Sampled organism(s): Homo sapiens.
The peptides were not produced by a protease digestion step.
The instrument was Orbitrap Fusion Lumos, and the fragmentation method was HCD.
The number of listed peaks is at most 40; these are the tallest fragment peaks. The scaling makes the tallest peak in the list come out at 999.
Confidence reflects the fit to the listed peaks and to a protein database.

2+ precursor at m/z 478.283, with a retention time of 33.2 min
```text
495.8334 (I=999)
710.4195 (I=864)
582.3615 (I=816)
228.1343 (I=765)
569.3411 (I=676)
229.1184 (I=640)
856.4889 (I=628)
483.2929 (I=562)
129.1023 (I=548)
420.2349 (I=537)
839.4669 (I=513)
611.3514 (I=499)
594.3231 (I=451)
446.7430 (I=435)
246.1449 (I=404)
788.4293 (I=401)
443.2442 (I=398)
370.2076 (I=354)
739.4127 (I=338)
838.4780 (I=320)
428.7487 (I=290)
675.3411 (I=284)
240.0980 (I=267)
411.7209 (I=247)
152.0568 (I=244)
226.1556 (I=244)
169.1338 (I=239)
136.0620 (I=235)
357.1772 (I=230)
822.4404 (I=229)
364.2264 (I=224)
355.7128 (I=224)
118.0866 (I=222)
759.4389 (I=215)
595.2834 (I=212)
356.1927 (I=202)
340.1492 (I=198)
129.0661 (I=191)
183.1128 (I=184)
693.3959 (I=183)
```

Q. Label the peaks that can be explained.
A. 118.09 (y1), 169.13 (a2), 226.16 (PK internal), 228.13 (y2-18), 229.12 (y2-17), 246.14 (y2), 355.71 (b7^2+), 356.19 (y3-18), 357.18 (y3-17), 420.23 (y8-17^2+), 428.75 (y8^2+), 483.29 (b5), 582.36 (b6), 611.35 (PKSAVQ internal), 693.40 (b7-17), 710.42 (b7), 759.44 (y7), 838.48 (b8), 839.47 (y8-17), 856.49 (y8)

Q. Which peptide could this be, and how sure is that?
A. VPKSAVQQV
Match confidence: 0.99

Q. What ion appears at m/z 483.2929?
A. You are looking at b5 at m/z 483.2929, which corresponds to the first 5 residues (VPKSA), charge 1+.